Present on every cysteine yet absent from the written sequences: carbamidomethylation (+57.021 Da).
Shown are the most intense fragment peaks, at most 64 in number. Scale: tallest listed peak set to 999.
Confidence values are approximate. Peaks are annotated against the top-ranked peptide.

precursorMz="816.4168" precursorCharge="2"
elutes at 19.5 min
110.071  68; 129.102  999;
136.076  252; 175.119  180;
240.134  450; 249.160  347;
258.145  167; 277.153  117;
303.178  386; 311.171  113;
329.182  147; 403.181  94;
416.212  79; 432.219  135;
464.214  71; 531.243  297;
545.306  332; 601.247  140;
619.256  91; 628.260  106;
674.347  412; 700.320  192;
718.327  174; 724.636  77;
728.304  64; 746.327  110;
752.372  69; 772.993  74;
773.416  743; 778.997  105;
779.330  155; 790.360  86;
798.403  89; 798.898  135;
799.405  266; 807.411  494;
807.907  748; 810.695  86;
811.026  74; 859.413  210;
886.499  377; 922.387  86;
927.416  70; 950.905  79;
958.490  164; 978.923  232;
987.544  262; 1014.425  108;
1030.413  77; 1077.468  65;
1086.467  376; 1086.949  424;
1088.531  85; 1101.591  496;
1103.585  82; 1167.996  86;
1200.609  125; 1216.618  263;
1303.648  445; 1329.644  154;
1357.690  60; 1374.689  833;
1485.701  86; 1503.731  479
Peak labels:
175.119  y(1) +R
303.178  y(2) +Q
432.219  y(3) +E
545.306  y(4) +L
674.347  y(5) +E
773.416  y(6) +V
886.499  y(7) +I
987.544  y(8) +T
1101.591  y(9) +N
1216.618  y(10) +D
1303.648  y(11) +S
1374.689  y(12) +A
1503.731  y(13) +E
752.372  y(13)++
258.145  b(2) +KE
329.182  b(3) +A
416.212  b(4) +S
531.243  b(5) +D
746.327  b(7) +NT
859.413  b(8) +I
958.490  b(9) +V
1200.609  b(11) +EL
1329.644  b(12) +E
1485.701  y(13)-H2O
240.134  b(2)-H2O
311.171  b(3)-H2O
628.260  b(6)-NH3
807.411  precursor-H2O++
807.907  precursor-NH3++
Assignment: KEASDNTIVELEQR (0.99)
Elemental formula: C67H114N20O27; Error: +1.7 ppm; Bonds covered: 13 of 13; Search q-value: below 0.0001

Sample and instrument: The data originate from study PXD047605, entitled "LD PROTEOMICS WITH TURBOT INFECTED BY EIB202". The sample analysed here came from Scophthalmus maximus. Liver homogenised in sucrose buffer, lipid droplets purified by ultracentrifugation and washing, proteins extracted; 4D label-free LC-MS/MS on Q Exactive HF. Sample conditions: material: liver lipid droplets; time: 48 hours post-injection; treatment: PBS injection (control). The proteins had been digested by trypsin. The instrument in this experiment was Q Exactive HF; ions were fragmented by HCD.